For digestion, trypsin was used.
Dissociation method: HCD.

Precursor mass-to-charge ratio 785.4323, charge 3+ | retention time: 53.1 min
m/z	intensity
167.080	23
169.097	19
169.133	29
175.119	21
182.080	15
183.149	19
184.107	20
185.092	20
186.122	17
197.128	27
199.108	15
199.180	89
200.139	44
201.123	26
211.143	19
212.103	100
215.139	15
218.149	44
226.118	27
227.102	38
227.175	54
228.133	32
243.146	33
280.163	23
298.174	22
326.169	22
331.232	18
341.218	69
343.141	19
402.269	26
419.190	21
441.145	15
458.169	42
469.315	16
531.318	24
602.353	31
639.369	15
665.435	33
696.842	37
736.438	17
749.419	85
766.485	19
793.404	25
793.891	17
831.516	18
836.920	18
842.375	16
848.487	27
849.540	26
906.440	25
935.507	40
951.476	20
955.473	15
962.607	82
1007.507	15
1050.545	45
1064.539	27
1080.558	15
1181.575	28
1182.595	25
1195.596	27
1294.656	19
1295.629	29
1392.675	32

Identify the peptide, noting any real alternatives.
ILNKPVPSLPNMDSVFAEAIAK 99%

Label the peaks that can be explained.
167.080 (internal-PS-H2O), 169.133 (internal-PV-CO), 183.149 (internal-LP-CO), 184.107 (internal-PN-CO), 185.092 (internal-PS), 197.128 (internal-PV), 199.180 (a2+), 200.139 (y2-H2O+), 201.123 (y2-NH3+), 211.143 (internal-LP), 212.103 (internal-PN), 218.149 (y2+), 227.175 (b2+), 228.133 (internal-LN), 243.146 (internal-NK), 280.163 (internal-PSL-H2O), 298.174 (internal-PSL), 331.232 (y3+), 341.218 (b3+), 343.141 (internal-PNM), 402.269 (y4+), 419.190 (internal-FAEA), 458.169 (internal-PNMD), 469.315 (b4+), 531.318 (y5+), 602.353 (y6+), 665.435 (b6+), 696.842 (y13++), 749.419 (y7+), 831.516 (b8-H2O+), 836.920 (y16-NH3++), 848.487 (y8+), 935.507 (y9+), 962.607 (b9+), 1050.545 (y10+), 1064.539 (y20++), 1181.575 (y11+), 1295.629 (y12+), 1392.675 (y13+)

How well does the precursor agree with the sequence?
The theoretical value, m/z 785.4311, yields a relative error of +1.5 ppm.

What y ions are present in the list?
y2, y3, y4, y5, y6, y7, y8, y9, y10, y11, y12, y13 and y20.

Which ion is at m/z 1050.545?
At m/z 1050.545: y10+, corresponding to the last 10 residues (DSVFAEAIAK), charge 1+.